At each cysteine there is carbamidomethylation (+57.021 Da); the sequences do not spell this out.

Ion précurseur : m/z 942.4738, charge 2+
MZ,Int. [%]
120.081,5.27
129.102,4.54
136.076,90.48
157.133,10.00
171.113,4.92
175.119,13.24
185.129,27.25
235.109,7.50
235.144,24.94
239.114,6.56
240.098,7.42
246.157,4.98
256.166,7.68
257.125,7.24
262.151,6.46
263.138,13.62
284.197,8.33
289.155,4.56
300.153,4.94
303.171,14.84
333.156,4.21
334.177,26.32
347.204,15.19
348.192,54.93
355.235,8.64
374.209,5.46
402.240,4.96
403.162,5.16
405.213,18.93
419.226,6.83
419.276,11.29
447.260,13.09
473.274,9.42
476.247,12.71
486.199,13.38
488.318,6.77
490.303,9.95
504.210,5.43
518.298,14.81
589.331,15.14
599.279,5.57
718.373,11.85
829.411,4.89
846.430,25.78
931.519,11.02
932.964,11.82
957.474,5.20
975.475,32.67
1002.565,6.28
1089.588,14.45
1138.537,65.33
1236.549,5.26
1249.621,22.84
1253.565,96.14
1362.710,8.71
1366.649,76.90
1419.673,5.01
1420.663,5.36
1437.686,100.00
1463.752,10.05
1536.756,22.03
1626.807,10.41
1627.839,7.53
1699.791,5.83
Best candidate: LAYVALDYEQEIETAR
Estimated confidence: possible, 50%
Also possible: LAYVALDYEQELETAR, possible, 50%
The I/L forms fit the peaks equally well.
Observed mass: 1882.933 Da
Assigned peaks (top candidate):
- Y immonium, 136.08
- a2, 157.13
- internal VA, 171.11
- y1, 175.12
- b2, 185.13
- internal AY, 235.11
- internal YV-CO, 235.14
- y2, 246.16
- internal YV, 263.14
- internal VAL, 284.20
- internal ALD, 300.15
- internal AYV, 334.18
- y3, 347.20
- b3, 348.19
- internal AYVA, 405.21
- b4, 447.26
- y4, 476.25
- a5, 490.30
- b5, 518.30
- y5, 589.33
- y6, 718.37
- y7-NH3, 829.41
- y7, 846.43
- y8, 975.48
- y9, 1138.54
- y10-NH3, 1236.55
- y10, 1253.57
- y11, 1366.65
- y12-H2O, 1419.67
- y12-NH3, 1420.66
- y12, 1437.69
- y13, 1536.76

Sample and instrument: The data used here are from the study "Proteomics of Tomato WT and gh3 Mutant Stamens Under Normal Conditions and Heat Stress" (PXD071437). Sampled organism(s): Solanum lycopersicum. Sample details: strain: Micro-Tom; material: stamens from 10 mm floral buds. Digestion enzyme: trypsin. The instrument in this experiment was Q Exactive.